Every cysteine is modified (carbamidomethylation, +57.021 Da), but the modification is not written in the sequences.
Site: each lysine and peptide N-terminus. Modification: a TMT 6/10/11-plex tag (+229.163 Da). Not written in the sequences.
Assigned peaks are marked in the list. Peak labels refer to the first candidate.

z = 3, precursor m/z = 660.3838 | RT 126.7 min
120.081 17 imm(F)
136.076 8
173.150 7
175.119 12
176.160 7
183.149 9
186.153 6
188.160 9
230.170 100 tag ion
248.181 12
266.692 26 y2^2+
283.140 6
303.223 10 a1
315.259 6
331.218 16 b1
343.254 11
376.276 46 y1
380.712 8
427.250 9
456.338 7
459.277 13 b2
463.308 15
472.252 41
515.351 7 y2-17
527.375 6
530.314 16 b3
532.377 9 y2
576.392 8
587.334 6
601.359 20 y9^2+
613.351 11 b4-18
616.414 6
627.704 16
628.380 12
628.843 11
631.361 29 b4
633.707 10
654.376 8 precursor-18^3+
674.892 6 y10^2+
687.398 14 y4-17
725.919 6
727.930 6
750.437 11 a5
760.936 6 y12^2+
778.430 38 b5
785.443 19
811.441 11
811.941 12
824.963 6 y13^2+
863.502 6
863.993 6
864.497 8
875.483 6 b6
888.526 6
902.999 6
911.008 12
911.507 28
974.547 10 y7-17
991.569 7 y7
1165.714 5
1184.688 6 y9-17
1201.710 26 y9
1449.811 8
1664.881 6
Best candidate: TQATFPISSLGDRK (0.99)
Calculated mass: 1978.1253 Da; Explained intensity: 54%; Bond coverage: 9 of 13; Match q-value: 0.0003; Protein: Protein 4.2 (EPB42, P16452); Residues: 75-88; Protein's organism: Homo sapiens; Order taken from the database: S8-D12

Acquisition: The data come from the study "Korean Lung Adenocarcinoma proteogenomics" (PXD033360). The specimen is from Homo sapiens. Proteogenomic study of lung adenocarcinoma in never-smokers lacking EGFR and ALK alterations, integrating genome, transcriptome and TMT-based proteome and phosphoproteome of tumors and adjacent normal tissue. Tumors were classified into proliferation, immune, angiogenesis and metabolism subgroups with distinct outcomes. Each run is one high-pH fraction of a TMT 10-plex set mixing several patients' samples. Digestion was done with trypsin. How were the spectra acquired? On Q Exactive, using HCD.